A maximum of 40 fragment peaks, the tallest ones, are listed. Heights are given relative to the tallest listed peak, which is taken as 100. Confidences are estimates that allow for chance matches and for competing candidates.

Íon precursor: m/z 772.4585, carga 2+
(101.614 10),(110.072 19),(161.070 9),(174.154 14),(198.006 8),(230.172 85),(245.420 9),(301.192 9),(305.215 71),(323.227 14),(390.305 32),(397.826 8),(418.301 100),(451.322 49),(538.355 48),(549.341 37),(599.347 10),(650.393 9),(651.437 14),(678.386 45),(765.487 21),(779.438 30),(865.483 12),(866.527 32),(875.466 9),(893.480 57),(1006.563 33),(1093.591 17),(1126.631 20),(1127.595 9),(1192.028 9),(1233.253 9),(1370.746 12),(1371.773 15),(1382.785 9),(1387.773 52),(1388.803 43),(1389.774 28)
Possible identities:
1) [TMTpro]-LMETNLSK[TMTpro]	99%
PTMs: a TMTpro tag on the N-terminus and a TMTpro tag on K8; Chemical formula: C55[13C]14H120N12[15N]4O20S; Monoisotopic mass: 1542.8937 Da; Precursor mass error: +5.7 ppm; Cleavages seen: 7 of 7; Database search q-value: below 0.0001; Order not fixed by the main ion series: none
Peak labels: 418.301 (b1), 305.215 (whole tag), 893.480 (b5), 451.322 (y1), 538.355 (y2), 678.386 (b3), 549.341 (b2), 1006.563 (b6), 390.305 (a1), 866.527 (y5), 779.438 (b4), 765.487 (y4), 1126.631 (y7), 1093.591 (b7), 651.437 (y3), 865.483 (a5), 875.466 (b5-H2O), 650.393 (a3)

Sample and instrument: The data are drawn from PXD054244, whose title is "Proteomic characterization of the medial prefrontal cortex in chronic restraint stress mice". The sample was prepared from Mus musculus. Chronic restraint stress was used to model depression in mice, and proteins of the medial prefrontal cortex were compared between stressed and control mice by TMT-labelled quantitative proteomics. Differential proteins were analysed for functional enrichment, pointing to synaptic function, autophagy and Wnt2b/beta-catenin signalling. Sample details: material: medial prefrontal cortex. For digestion, trypsin was used. The instrument in this experiment was Orbitrap Fusion Lumos.